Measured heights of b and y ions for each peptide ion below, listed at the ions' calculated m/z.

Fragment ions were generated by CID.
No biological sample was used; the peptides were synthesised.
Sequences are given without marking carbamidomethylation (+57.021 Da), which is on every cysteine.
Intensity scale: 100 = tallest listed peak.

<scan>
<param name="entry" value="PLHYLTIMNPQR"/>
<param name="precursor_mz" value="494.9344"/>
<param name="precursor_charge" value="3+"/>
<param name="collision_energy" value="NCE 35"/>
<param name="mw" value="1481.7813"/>
<Mz>175.119 200.619 211.144 256.137 257.640 303.178 312.679 323.160 348.203 363.203 379.703 400.230 419.745 430.226 485.265 511.266 514.273 542.286 568.300 590.813 624.350 636.830 645.314 654.842 693.372 725.398 758.398 838.482 859.445 969.523 1083.566 1180.618</Mz>
<ab>3 13 1 1 7 4 13 24 3 17 12 100 41 11 66 6 87 62 1 3 16 2 62 3 3 23 10 34 6 10 3 1</ab>
<label>"y1" "y3(2+)" "b2" "b4(2+)" "y4(2+)" "y2" "b5(2+)" "y5(2+)" "b3" "b6(2+)" "y6(2+)" "y3" "b7(2+)" "y7(2+)" "b8(2+)" "b4" "y4" "b9(2+)" "y9(2+)" "b10(2+)" "b5" "y10(2+)" "y5" "b11(2+)" "y11(2+)" "b6" "y6" "b7" "y7" "b8" "b9" "b10"</label>
</scan>

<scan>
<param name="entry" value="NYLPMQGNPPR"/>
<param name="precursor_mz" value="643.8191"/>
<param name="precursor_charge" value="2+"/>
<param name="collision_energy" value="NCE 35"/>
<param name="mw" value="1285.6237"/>
<Mz>272.172 278.114 369.224 391.198 400.198 448.724 483.267 488.250 505.266 540.289 586.798 619.291 668.347 747.349 799.388 804.371 896.441 918.414 1009.525 1015.467 1112.519</Mz>
<ab>1 14 20 57 1 16 3 1 27 5 1 1 2 3 1 1 100 13 14 1 1</ab>
<label>"y2" "b2" "y3" "b3" "y7(2+)" "y8(2+)" "y4" "b4" "y9(2+)" "y5" "y10(2+)" "b5" "y6" "b6" "y7" "b7" "y8" "b8" "y9" "b9" "b10"</label>
</scan>

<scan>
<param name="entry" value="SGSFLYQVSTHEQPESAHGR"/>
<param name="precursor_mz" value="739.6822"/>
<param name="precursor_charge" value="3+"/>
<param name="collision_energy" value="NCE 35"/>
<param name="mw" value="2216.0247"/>
<Mz>232.093 232.140 264.138 369.199 377.186 379.161 440.236 441.215 492.245 505.736 527.268 574.266 604.291 624.789 655.309 656.311 668.305 668.812 717.840 732.841 753.364 781.869 783.367 845.889 881.422 882.436 889.405 919.943 924.924 969.468 993.477 1010.465 1065.504 1070.515 1147.524 1207.574 1248.572 1335.604 1336.617 1464.675 1690.771 1848.840</Mz>
<ab>3 3 1 5 31 6 4 3 19 3 17 18 5 17 12 11 80 80 62 6 100 70 15 8 5 21 2 90 2 4 44 3 1 1 2 3 1 1 3 13 1 1</ab>
<label>"b3" "y2" "y5(2+)" "y3" "y7(2+)" "b4" "y4" "y8(2+)" "b5" "y9(2+)" "y5" "y10(2+)" "b11(2+)" "y11(2+)" "b6" "y6" "y12(2+)" "b12(2+)" "y13(2+)" "b13(2+)" "y7" "y14(2+)" "b7" "b15(2+)" "y8" "b8" "b16(2+)" "y16(2+)" "b17(2+)" "b9" "y17(2+)" "y9" "y19(2+)" "b10" "y10" "b11" "y11" "y12" "b12" "b13" "b15" "b17"</label>
</scan>

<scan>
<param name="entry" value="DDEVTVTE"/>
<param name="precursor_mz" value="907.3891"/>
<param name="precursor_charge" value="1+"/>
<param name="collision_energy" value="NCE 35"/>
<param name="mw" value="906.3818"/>
<Mz>348.177 360.104 449.224 459.172 548.293 560.220 659.288 677.335 760.336 792.362</Mz>
<ab>1 4 11 13 3 15 100 2 58 3</ab>
<label>"y3" "b3" "y4" "b4" "y5" "b5" "b6" "y6" "b7" "y7"</label>
</scan>

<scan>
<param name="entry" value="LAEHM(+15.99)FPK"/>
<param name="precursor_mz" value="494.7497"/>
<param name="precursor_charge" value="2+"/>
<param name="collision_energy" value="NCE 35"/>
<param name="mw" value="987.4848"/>
<Mz>147.113 185.128 226.119 244.166 314.171 338.168 373.171 391.234 402.689 421.697 438.208 451.230 538.269 598.265 675.328 745.334 804.371 842.387 875.408</Mz>
<ab>1 20 7 17 8 15 5 18 48 3 100 15 31 14 62 36 54 5 10</ab>
<label>"y1" "b2" "b4(2+)" "y2" "b3" "y5(2+)" "b6(2+)" "y3" "y6(2+)" "b7(2+)" "y7(2+)" "b4" "y4" "b5" "y5" "b6" "y6" "b7" "y7"</label>
</scan>

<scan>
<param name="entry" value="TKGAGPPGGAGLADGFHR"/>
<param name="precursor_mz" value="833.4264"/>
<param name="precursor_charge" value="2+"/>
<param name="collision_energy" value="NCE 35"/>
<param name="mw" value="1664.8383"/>
<Mz>287.171 312.178 358.208 362.193 415.230 426.222 459.246 472.241 512.283 516.268 518.283 529.262 577.789 604.307 609.336 626.315 631.295 654.826 666.357 690.344 702.332 723.378 746.371 794.416 815.416 851.437 872.437 943.474 964.521 1000.496 1035.558 1057.517 1150.585 1154.570 1207.607 1251.623 1308.644 1354.675 1379.682 1436.703 1491.734 1564.798</Mz>
<ab>1 5 6 1 5 1 3 1 4 100 5 3 11 2 3 72 13 28 4 12 20 8 4 15 51 2 19 8 9 12 7 11 76 33 2 39 30 4 5 14 19 1</ab>
<label>"b3" "y2" "b4" "b9(2+)" "b5" "b11(2+)" "y3" "y9(2+)" "b6" "y4" "b13(2+)" "y11(2+)" "y12(2+)" "b15(2+)" "b7" "y13(2+)" "y5" "y14(2+)" "b8" "y15(2+)" "y6" "b9" "b17(2+)" "b10" "y7" "b11" "y8" "y9" "b12" "y10" "b13" "y11" "b14" "y12" "b15" "y13" "y14" "b16" "y15" "y16" "b17" "y17"</label>
</scan>

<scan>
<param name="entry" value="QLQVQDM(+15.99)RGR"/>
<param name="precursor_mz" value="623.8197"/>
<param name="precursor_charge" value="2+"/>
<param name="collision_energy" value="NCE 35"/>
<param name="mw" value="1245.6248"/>
<Mz>175.119 232.140 242.150 325.656 370.208 388.242 439.219 469.277 503.248 508.253 535.277 597.336 650.304 712.362 778.362 859.398 877.431 1005.489 1015.499 1072.520 1118.573</Mz>
<ab>1 9 4 3 10 5 3 7 20 2 100 38 6 33 3 3 2 3 1 7 13</ab>
<label>"y1" "y2" "b2" "y5(2+)" "b3" "y3" "y7(2+)" "b4" "y8(2+)" "b8(2+)" "y4" "b5" "y5" "b6" "y6" "b7" "y7" "y8" "b8" "b9" "y9"</label>
</scan>